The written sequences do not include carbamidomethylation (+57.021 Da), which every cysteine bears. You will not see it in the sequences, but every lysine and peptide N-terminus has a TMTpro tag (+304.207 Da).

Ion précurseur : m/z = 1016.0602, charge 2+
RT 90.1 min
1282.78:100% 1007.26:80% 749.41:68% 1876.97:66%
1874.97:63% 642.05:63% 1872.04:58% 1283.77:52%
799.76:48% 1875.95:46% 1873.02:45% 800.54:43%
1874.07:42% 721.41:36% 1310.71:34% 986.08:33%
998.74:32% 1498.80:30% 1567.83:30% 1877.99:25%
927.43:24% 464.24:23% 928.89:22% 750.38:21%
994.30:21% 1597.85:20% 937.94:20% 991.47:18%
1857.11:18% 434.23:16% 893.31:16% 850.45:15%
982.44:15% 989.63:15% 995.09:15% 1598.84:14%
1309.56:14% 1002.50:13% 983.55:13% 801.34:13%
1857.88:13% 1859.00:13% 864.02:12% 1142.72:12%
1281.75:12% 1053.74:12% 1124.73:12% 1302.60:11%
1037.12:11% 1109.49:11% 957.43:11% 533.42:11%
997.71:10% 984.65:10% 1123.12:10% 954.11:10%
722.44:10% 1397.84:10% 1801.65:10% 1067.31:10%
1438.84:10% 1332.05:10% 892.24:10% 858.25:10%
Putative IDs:
- EVTDKEQEFAAR (very strong, 99%)
Modifications: only the fixed ones; Chemical formula: C76[13C]14H145N19[15N]4O29; Monoisotopic mass: 2030.0930 Da; Explained intensity: 44%; Backbone bonds with an ion: 9 of 11; Source protein: Band 4.1-like protein 3 (EPB41L3, Q9Y2J2); Residues: 61-72; Organism: Homo sapiens; Order not fixed by the main ion series: F9-A11
Identified fragments:
1282.78:100%[y8] 1007.26:80%[p-18^2+] 749.41:68%[b4] 1876.97:66%[unassigned]
1874.97:63%[unassigned] 642.05:63%[y8^2+] 1872.04:58%[unassigned] 1283.77:52%[y8 M+1]
799.76:48%[y11^2+] 1875.95:46%[unassigned] 1873.02:45%[unassigned] 800.54:43%[unassigned]
1874.07:42%[unassigned] 721.41:36%[y6] 1310.71:34%[b6] 986.08:33%[unassigned]
998.74:32%[unassigned] 1498.80:30%[y10] 1567.83:30%[b8] 1877.99:25%[unassigned]
927.43:24%[unassigned] 464.24:23%[y4] 928.89:22%[unassigned] 750.38:21%[b4 M+1]
994.30:21%[unassigned] 1597.85:20%[y11] 937.94:20%[unassigned] 991.47:18%[unassigned]
1857.11:18%[b11] 434.23:16%[b1] 893.31:16%[unassigned] 850.45:15%[y7]
982.44:15%[unassigned] 989.63:15%[unassigned] 995.09:15%[unassigned] 1598.84:14%[y11 M+1]
1309.56:14%[unassigned] 1002.50:13%[unassigned] 983.55:13%[unassigned] 801.34:13%[unassigned]
1857.88:13%[unassigned] 1859.00:13%[unassigned] 864.02:12%[unassigned] 1142.72:12%[unassigned]
1281.75:12%[unassigned] 1053.74:12%[unassigned] 1124.73:12%[unassigned] 1302.60:11%[unassigned]
1037.12:11%[unassigned] 1109.49:11%[unassigned] 957.43:11%[unassigned] 533.42:11%[b2]
997.71:10%[unassigned] 984.65:10%[unassigned] 1123.12:10%[unassigned] 954.11:10%[unassigned]
722.44:10%[y6 M+1] 1397.84:10%[y9] 1801.65:10%[unassigned] 1067.31:10%[unassigned]
1438.84:10%[b7] 1332.05:10%[unassigned] 892.24:10%[unassigned] 858.25:10%[unassigned]

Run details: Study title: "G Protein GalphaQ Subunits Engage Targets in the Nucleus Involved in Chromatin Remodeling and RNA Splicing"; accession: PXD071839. The sample material stems from Homo sapiens. Conditions of this sample: strain: HEK293A; material: cells; extract: streptavidin pulldown of biotinylated proteins; multiplexed conditions: Galphaq(Q209L)-TurboID, Galphaq(wild type)-TurboID, TurboID-CaaX control. Protein digestion was performed with trypsin. Data were collected with CID fragmentation on Orbitrap Fusion. Low-resolution MS/MS; allow 0.5 m/z on fragment masses.